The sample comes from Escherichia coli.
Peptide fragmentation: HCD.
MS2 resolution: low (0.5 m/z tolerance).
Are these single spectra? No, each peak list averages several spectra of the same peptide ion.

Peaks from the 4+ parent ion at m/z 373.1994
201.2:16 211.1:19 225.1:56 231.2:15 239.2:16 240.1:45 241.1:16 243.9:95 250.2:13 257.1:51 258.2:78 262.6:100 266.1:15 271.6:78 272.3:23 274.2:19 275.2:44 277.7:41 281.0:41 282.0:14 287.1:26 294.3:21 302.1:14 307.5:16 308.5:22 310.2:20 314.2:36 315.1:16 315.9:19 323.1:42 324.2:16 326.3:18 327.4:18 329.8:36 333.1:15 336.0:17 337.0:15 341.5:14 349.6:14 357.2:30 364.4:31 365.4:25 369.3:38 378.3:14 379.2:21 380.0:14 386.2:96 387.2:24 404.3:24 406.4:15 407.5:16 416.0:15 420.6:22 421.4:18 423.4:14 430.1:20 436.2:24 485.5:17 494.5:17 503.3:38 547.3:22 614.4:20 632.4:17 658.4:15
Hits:
#1 HSHGKPLTEVEQK (very high)
Molecular formula: C64H104N20O21 | Theoretical neutral mass: 1488.7685 Da | Intensity explained: 18% | Backbone bonds with an ion: 8 of 12 | Protein match: Metal-binding protein ZinT (zinT, P76344) | Order not fixed by the main ion series: H1-S2, H3-K5, Q12-K13
Ion assignments: y2+ (275.2), y3+ (404.3), y4+ (503.3), y5+ (632.4), b2+ (225.1), b5+ (547.3), b5++ (274.2), b6++ (323.1), b7++ (379.2), b9++ (494.5), y5-H2O+ (614.4)